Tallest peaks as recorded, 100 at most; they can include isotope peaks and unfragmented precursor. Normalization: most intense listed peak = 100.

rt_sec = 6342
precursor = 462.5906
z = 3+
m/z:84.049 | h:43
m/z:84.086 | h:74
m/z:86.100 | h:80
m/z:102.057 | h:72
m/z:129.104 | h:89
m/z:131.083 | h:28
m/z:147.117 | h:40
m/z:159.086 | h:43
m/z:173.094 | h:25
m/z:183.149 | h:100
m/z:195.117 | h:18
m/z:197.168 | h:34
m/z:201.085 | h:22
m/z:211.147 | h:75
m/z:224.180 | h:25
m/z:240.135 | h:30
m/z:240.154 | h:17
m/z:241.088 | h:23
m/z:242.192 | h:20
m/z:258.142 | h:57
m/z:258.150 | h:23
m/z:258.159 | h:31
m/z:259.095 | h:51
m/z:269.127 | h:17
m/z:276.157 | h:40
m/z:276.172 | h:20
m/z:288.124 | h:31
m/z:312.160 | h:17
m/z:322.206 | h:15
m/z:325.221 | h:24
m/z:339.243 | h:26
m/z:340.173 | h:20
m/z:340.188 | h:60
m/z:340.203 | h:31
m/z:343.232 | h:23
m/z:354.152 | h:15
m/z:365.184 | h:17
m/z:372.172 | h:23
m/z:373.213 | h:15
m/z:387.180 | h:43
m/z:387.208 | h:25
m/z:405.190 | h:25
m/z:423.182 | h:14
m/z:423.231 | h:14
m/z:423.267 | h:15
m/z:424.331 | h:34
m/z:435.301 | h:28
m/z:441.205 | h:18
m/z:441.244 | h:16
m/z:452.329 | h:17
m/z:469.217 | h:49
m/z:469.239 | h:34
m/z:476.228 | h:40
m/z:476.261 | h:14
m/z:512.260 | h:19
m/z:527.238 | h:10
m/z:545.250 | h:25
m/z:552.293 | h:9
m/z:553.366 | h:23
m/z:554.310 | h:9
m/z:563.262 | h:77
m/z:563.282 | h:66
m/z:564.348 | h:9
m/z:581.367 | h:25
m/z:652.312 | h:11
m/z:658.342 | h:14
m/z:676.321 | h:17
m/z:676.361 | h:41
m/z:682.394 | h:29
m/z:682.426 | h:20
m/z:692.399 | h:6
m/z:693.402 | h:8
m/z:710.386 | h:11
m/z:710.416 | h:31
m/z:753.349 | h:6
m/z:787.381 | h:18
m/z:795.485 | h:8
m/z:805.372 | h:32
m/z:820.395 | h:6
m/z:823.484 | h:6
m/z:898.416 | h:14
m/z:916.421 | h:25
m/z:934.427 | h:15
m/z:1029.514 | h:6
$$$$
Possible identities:
1) KIPIEELSAEEK: confident, 99%
Mods: none | Formula: C61H104N14O22 | Precursor mass error: +3.6 ppm | Intensity explained: 35% | Protein's organism: Helicobacter pylori | Precursor neutral mass: 1384.750 Da
Fragment assignments: y2 at 276.157, y4 at 476.228, y5 at 563.262, y6 at 676.361, y8 at 934.427, b2 at 242.192, b3 at 339.243, b4 at 452.329, b5 at 581.367, b6 at 710.416, b7 at 823.484, y1-H2O at 129.104, y2-H2O at 258.142, y3-H2O at 387.180, y5-H2O at 545.250, y6-H2O at 658.342, y7-H2O at 787.381, y8-H2O at 916.421, y9-H2O at 1029.514, b2-H2O at 224.180, b4-NH3 at 435.301, b5-NH3 at 564.348, b6-H2O at 692.399, a4 at 424.331, internal PIE at 340.188, imm(E) at 102.057

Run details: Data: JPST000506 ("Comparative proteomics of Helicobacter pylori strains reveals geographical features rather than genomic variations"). Proteins were proteolysed with trypsin.